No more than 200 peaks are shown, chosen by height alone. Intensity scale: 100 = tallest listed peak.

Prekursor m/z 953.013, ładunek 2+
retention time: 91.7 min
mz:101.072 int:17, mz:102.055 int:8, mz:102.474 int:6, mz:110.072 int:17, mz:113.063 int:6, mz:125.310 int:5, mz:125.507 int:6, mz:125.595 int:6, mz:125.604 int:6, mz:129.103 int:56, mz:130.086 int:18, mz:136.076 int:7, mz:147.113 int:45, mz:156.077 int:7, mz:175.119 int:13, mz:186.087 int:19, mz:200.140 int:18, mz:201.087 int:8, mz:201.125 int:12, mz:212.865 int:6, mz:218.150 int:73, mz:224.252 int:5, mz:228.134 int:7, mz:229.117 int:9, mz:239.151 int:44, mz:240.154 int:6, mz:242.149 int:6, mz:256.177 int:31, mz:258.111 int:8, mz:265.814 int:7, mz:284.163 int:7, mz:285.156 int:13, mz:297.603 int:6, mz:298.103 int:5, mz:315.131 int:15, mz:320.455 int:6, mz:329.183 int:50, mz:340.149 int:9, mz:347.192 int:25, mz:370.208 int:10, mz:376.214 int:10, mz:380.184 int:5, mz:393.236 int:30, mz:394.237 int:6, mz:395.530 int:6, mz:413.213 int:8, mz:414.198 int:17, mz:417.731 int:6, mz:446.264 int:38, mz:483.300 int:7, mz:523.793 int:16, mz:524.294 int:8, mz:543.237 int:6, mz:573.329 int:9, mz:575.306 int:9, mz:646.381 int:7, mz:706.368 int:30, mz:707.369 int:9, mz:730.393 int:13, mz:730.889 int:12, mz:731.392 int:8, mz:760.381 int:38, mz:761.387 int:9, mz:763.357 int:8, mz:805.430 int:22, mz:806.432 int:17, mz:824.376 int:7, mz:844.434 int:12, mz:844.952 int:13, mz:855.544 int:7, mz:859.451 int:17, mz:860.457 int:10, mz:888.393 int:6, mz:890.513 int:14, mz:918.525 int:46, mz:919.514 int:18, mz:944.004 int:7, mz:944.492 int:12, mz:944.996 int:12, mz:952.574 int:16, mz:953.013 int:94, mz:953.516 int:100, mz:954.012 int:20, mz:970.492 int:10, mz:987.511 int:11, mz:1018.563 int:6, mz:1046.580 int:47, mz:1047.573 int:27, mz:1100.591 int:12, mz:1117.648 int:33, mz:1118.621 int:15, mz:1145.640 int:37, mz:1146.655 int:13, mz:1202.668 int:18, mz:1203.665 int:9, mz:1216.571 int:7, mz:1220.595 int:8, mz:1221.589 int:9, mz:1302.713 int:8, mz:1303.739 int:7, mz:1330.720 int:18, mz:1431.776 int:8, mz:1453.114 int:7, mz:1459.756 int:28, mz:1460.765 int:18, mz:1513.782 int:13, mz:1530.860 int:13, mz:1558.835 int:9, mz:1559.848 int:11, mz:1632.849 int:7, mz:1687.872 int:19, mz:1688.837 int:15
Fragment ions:
Imm-Q 101.072
Imm-E 102.055
Imm-H 110.072
y1-H2O 129.103
y1-NH3 130.086
y1 147.113
int. GQ 186.087
y2-H2O 200.140
int. EA 201.087
y2-NH3 201.125
y2 218.150
int. QV 228.134
int. EV 229.117
b2-NH3 239.151
b2-NH3 isotope 240.154
int. LQ 242.149
b2 256.177
int. QE 258.111
int. QVG 285.156
int. GQE 315.131
y3-H2O 329.183
y3 347.192
b3-NH3 376.214
b3 393.236
b3 isotope 394.237
int. QVGQ 413.213
int. VGQE 414.198
y4 446.264
b9++ 523.793
b9++ isotope 524.294
b10++ 573.329
y5 575.306
b6 706.368
b6 isotope 707.369
b13++ 730.393
b13++ isotope 730.889
b13++ 2nd isotope 731.392
y7 760.381
y7 isotope 761.387
b7 805.430
b7 isotope 806.432
b15++ 844.434
y8 859.451
y8 isotope 860.457
b8 918.525
p-H2O++ 944.004
p-NH3++ 944.492
p-NH3++ isotope 944.996
p++ 953.013
p++ isotope 953.516
p++ 2nd isotope 954.012
y9-NH3 970.492
y9 987.511
b9 1046.580
y10 1100.591
a10 1117.648
b10 1145.640
b11 1202.668
b11 isotope 1203.665
b12 1330.720
a13 1431.776
b13 1459.756
b13 isotope 1460.765
b14 1558.835
b14 isotope 1559.848
y15-NH3 1632.849
b15 1687.872
Candidates:
1. VRHPSEVLQVGQEVEAK | 99%
Mods: none | Elemental formula: C82H137N25O27 | Monoisotopic mass: 1904.0116 Da | Bonds covered: 13 of 16 | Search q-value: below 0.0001 | Source protein: 30S ribosomal protein S1 (rpsA, A0ABR4RBB5) | Organism: Bordetella bronchiseptica | Neutral mass: 1904.011 Da | Order not shown by the fragments: V1-R2, P4-E6

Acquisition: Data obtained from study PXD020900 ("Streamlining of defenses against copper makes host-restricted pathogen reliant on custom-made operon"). The specimen is from Bordetella bronchiseptica. The study examines how Bordetella species cope with copper excess. Bacteria grown in Stainer-Scholte medium with or without 2 mM CuSO4 were analysed by shotgun proteomics of soluble and insoluble fractions to find copper-induced proteins. Experimental condition: material: cells; medium: Stainer-Scholte medium. Enzyme: trypsin. Spectrometer: Q Exactive.